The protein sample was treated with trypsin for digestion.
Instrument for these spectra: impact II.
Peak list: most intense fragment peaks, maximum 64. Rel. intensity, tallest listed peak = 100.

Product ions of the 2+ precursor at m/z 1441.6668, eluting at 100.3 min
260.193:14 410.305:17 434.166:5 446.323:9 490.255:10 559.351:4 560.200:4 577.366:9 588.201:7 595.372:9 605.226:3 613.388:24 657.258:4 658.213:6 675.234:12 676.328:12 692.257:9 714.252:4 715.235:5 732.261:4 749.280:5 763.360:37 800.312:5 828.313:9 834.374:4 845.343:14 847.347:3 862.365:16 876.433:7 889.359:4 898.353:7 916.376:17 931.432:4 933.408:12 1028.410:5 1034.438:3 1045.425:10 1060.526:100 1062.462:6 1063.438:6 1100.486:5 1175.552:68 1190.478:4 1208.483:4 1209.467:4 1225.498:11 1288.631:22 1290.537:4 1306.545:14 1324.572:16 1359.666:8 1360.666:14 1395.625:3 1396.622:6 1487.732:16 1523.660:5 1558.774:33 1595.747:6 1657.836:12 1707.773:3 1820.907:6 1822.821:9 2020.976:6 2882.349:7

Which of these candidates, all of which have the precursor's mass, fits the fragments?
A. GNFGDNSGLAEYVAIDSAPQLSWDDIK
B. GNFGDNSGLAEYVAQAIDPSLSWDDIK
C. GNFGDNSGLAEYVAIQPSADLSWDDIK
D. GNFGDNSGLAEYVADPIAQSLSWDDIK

Answer: B
b and y ions matched: 19 for A, 26 for B, 19 for C and 19 for D.

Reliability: 98%
Assigned peaks: 260.193 -> y_2+ | 434.166 -> internal NFGD | 490.255 -> y_4+ | 588.201 -> b_6-NH3+ | 605.226 -> b_6+ | 675.234 -> b_7-NH3+ | 676.328 -> y_5+ | 692.257 -> b_7+ | 732.261 -> b_8-NH3+ | 749.280 -> b_8+ | 763.360 -> y_6+ | 834.374 -> a_9+ | 845.343 -> b_9-NH3+ | 862.365 -> b_9+ | 876.433 -> y_7+ | 916.376 -> b_10-NH3+ | 933.408 -> b_10+ | 1045.425 -> b_11-NH3+ | 1060.526 -> y_9+ | 1062.462 -> b_11+ | 1175.552 -> y_10+ | 1208.483 -> b_12-NH3+ | 1225.498 -> b_12+ | 1288.631 -> y_11+ | 1306.545 -> b_13-H2O+ | 1324.572 -> b_13+ | 1359.666 -> y_12+ | 1395.625 -> b_14+ | 1396.622 -> b_14+ isotope | 1487.732 -> y_13+ | 1523.660 -> b_15+ | 1558.774 -> y_14+ | 1657.836 -> y_15+ | 1707.773 -> b_17+ | 1820.907 -> y_16+ | 1822.821 -> b_18+ | 2020.976 -> y_18+ | 2882.349 -> precursor+